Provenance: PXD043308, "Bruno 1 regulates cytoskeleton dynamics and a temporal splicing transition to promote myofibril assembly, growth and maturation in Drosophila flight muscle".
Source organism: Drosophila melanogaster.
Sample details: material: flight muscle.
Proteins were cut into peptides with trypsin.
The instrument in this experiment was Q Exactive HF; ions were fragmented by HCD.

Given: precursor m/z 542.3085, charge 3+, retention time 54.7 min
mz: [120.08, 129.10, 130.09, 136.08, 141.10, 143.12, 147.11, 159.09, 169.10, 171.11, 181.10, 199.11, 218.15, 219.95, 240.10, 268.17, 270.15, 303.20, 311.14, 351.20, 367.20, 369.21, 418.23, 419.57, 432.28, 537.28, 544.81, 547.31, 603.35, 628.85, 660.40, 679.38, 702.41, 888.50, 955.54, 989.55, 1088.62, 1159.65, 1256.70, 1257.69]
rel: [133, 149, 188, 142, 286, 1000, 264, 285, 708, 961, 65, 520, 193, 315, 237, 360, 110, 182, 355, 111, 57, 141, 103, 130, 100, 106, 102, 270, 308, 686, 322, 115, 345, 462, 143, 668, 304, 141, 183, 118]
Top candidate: GLPTPAVTWVK[Carbamidomethyl]DGVK
Chance of being right: 0.90
Intensity explained: 77%
Matched peaks:
y1 +K 147.11
y3 +GV 303.20
y4 +D 418.23
y5 +K[Carbamidomethyl] 603.35
y6 +V 702.41
y7 +W 888.50
y8 +T 989.55
y9 +V 1088.62
y9++ 544.81
y10 +A 1159.65
y11 +P 1256.70
y11++ 628.85
y12++ +T 679.38
b2 +GL 171.11
b3 +P 268.17
b4 +T 369.21
y1-H2O 129.10
y1-NH3 130.09
b4-H2O 351.20
a2 143.12
internal PA-CO 141.10
internal PA 169.10
internal PT-H2O 181.10
internal PT 199.11
internal TPA 270.15
internal PTPA 367.20
imm. W 159.09